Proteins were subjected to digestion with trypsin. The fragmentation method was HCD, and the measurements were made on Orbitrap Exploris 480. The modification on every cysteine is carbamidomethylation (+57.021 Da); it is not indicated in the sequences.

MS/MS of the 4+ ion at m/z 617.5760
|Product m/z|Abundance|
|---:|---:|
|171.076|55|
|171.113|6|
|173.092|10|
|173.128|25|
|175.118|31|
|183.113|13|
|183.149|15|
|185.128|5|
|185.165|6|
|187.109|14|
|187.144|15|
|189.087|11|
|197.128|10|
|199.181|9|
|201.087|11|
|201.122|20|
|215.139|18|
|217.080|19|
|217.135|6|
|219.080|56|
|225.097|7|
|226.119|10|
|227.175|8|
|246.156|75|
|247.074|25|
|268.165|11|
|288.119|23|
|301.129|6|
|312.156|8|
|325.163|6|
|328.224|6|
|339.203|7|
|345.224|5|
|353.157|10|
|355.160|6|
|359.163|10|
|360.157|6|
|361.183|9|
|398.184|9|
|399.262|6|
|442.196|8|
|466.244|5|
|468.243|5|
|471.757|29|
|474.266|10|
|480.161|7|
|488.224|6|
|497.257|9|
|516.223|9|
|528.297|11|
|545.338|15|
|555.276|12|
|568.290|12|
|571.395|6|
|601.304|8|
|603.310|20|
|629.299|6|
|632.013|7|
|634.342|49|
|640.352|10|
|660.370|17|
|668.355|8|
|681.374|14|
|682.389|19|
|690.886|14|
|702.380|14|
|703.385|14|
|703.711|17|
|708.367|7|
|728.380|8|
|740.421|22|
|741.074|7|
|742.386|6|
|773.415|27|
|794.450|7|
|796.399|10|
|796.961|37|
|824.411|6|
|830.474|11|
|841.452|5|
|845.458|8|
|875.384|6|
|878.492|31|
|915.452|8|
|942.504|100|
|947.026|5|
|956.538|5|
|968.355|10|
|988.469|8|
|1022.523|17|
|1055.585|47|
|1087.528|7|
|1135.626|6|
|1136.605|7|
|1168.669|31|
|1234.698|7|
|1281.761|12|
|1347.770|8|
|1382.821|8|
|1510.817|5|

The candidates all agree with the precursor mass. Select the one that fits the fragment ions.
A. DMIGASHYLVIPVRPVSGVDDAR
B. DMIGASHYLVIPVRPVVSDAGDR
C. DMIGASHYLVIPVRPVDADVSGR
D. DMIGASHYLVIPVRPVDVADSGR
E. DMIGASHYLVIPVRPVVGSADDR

Answer: A
In terms of matched b and y ions, the counts are 18 for A, 16 for B, 16 for C, 16 for D and 16 for E.

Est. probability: 0.99
Annotation: y_1 at 175.12, y_2 at 246.16, y_3 at 361.18, y_9 at 915.45, y_12^2+ at 634.34, y_13^2+ at 690.89, y_14^2+ at 740.42, y_15^2+ at 796.96, y_16^2+ at 878.49, y_17^2+ at 947.03, y_20^3+ at 703.39, y_21^3+ at 741.07, b_2 at 247.07, b_3 at 360.16, b_5 at 488.22, b_8 at 875.38, b_9 at 988.47, b_10 at 1087.53, a_2 at 219.08, internal GASH at 353.16, internal PVSGVD at 555.28